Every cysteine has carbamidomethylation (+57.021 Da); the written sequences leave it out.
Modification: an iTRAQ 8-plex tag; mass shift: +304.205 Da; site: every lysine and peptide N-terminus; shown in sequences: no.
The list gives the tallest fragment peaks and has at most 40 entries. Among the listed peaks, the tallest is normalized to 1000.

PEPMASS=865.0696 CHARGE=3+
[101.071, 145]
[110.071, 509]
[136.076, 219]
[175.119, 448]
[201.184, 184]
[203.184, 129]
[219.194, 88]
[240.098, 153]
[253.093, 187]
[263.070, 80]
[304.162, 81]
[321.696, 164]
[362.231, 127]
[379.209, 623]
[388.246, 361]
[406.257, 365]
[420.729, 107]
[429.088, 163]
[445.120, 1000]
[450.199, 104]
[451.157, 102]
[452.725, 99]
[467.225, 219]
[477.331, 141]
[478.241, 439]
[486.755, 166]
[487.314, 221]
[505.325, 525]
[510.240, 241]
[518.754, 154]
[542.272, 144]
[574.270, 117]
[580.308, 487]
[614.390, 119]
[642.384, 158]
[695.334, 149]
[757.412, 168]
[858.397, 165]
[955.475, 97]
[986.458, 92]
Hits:
1. TVHDM[Oxidation]DQFGQQQYDIYER - almost certain, 99%
Modified residues: oxidation on M5
Calculated mass: 2592.1858 Da
Mass error: +0.5 ppm
Explained intensity: 64%
Bonds covered: 14 of 17
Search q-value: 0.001
Source protein: Plakophilin 4 (Pkp4, F1M2K6)
Location: 312-329
Measured neutral mass: 2592.187 Da
Residues the ladder does not order: F8-Q11
Identified fragments: immonium Q = 101.071, immonium H = 110.071, immonium Y = 136.076, y1 = 175.119, int. HD = 253.093, int. DM[Oxidation] = 263.070, y2 = 304.162, b3 2+ = 321.696, b4 2+ = 379.209, b1 = 406.257, y3-NH3 = 450.199, b5 2+ = 452.725, y3 = 467.225, a2 = 477.331, b2-H2O = 487.314, b2 = 505.325, b6 2+ = 510.240, b7 2+ = 574.270, y4 = 580.308, a3 = 614.390, b3 = 642.384, y5 = 695.334, b4 = 757.412, y6 = 858.397, b6-CH4SO = 955.475, y7 = 986.458

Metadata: Taxon: Rattus rattus. Rat INS-1E insulinoma cells were treated with palmitate or thapsigargin over a time course (0, 4, 16, 24 h) in biological duplicate, each set labelled with iTRAQ 8-plex. The study maps the beta-cell proteome response to lipotoxicity and ER stress. Recorded for this sample: material: INS-1E insulinoma cells; strain: INS-1E. Cleaved with trypsin. The measurements used LTQ Orbitrap Velos as the mass spectrometer and HCD for fragmentation.